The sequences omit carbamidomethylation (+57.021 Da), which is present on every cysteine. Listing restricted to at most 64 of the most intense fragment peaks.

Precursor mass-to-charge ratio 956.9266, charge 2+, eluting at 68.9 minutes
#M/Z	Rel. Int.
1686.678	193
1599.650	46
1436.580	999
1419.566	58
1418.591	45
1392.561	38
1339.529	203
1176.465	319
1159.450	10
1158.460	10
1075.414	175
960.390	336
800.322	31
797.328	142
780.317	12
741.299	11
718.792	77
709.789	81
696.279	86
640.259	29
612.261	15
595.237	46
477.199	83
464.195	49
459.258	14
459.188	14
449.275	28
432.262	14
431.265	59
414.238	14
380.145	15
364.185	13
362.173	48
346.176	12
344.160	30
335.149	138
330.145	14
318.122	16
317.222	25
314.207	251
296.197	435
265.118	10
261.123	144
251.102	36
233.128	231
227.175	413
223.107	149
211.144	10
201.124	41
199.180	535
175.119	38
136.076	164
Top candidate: LISYPYTDYTTMECR
How sure: 99%
PTMs: only the fixed ones | Elemental formula: C84H125N19O28S2 | Theoretical neutral mass: 1911.8383 Da | Mass error: +0.2 ppm | Explained intensity: 95% | Bonds covered: 13 of 14 | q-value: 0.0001 | Protein: Sushi, von Willebrand factor type A, EGF and pentraxin domain-containing protein 1 (DPMN_153624, A0A9D4J685) | Protein's organism: Dreissena polymorpha
Peak annotations: imm. Y at 136.076, y1 at 175.119, a2 at 199.180, IS internal at 201.124, SY-CO internal at 223.107, b2 at 227.175, YP-CO internal at 233.128, SY internal at 251.102, YP internal at 261.123, YT internal at 265.118, b3-H2O at 296.197, b3 at 314.207, y2-NH3 at 318.122, y2 at 335.149, PYT-H2O internal at 344.160, ISY-H2O internal at 346.176, PYT internal at 362.173, ISY internal at 364.185, YTD internal at 380.145, b4-H2O at 459.258, y3 at 464.195, PYTD internal at 477.199, y4 at 595.237, PYTDY internal at 640.259, y5 at 696.279, y11-H2O++ at 709.789, y11++ at 718.792, y6 at 797.328, y12++ at 800.322, y7 at 960.390, y8 at 1075.414, y9-H2O at 1158.460, y9 at 1176.465, y10 at 1339.529, y11-NH3 at 1419.566, y11 at 1436.580, y12 at 1599.650, y13 at 1686.678

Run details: Sampled organism(s): Dreissena polymorpha. Cleaved with trypsin. Acquisition instrument: Q Exactive HF.